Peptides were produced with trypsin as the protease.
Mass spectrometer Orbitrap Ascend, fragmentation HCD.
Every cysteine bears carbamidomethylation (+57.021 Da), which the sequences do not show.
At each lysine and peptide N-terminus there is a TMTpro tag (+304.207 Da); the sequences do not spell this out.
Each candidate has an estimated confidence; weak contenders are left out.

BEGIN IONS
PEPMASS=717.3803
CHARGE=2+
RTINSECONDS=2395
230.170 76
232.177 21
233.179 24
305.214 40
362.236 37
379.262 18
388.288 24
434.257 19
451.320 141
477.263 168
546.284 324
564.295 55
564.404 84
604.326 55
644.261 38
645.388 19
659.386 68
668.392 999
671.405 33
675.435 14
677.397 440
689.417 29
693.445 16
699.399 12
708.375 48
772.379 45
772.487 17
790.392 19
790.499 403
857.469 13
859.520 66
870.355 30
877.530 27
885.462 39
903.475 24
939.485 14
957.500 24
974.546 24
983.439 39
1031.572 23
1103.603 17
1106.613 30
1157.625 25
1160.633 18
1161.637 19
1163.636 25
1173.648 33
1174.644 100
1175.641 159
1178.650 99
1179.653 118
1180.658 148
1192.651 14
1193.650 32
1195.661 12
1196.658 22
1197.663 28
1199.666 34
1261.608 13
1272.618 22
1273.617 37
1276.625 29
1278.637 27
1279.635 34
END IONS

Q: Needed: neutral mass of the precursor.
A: Mass (neutral) 1432.746 Da, computed as (m/z − 1.00728) × 2.

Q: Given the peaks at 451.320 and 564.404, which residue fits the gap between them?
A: The difference is 113.084, which corresponds to leucine or isoleucine (L/I), residue mass 113.084.

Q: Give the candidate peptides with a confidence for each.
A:
1. GDS(+79.97)PELK (0.90)

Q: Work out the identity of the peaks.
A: 668.392 precursor-H3PO4²⁺ | 790.499 y4 | 546.284 b3-H3PO4 | 477.263 b2 | 451.320 y1 | 564.404 y2 | 859.520 y5-H3PO4 | 708.375 precursor-H2O²⁺ | 772.379 b5-H3PO4 | 305.214 intact tag | 885.462 b6-H3PO4 | 983.439 b6 | 644.261 b3 | 362.236 b1 | 870.355 b5 | 974.546 y6-H3PO4 | 957.500 y5 | 772.487 y4-H2O | 693.445 y3 | 939.485 y5-H2O | 675.435 y3-H2O